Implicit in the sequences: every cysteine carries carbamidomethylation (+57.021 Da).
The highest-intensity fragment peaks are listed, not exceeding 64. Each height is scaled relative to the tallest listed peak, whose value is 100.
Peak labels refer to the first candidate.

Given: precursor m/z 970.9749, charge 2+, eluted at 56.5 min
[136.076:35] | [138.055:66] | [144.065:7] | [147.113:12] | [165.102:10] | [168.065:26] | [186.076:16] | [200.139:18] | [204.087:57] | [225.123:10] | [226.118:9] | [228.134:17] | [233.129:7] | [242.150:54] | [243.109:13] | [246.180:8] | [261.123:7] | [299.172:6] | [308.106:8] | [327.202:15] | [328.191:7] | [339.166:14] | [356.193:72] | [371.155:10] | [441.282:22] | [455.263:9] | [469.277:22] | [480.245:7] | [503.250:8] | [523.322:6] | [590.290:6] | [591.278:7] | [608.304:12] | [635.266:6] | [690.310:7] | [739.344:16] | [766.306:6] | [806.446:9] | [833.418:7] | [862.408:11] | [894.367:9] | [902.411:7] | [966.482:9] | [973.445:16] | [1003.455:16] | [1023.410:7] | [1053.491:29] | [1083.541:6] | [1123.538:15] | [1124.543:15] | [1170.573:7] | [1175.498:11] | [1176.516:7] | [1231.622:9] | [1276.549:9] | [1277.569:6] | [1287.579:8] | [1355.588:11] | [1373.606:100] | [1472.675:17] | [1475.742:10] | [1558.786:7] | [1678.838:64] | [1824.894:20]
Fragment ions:
147.113 → y1
480.245 → y4
608.304 → y5
739.344 → y6
902.411 → y7
1003.455 → y8
1175.498 → y10
1276.549 → y11
1373.606 → y12
1472.675 → y13
242.150 → b2
356.193 → b3
469.277 → b4
590.290 → y5-H2O
591.278 → y5-NH3
1355.588 → y12-H2O
225.123 → b2-NH3
339.166 → b3-NH3
806.446 → b8-NH3
441.282 → a4
200.139 → int. NI-CO
228.134 → int. NI
243.109 → int. QN
327.202 → int. NIV
371.155 → int. PTGD
455.263 → int. QNIV
635.266 → int. PTGDTY
136.076 → Y immonium
Putative peptide: LQNIVPTGDTYMQEGFK
Assignment confidence: 99%
Calculated mass: 1939.9350 Da
Mass error: +0.1 ppm
Matched intensity: 52%
Bonds covered: 12 of 16
Order not fixed by the main ion series: L1-Q2, G8-D9, E14-F16

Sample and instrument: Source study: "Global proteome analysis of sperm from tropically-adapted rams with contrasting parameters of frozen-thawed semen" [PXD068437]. The sample originates from Ovis aries. Label-free shotgun proteomics of sperm from tropically adapted hair rams classified as high or low semen freezability based on the loss of post-thaw motility. Each ram contributed two pooled sperm samples, from odd- and even-numbered collection days, each run in technical duplicate. The aim was to find proteins linked to sperm cryotolerance. Sample conditions: strain: hair sheep. Peptides were generated by digestion with trypsin. Recorded on Q Exactive Plus.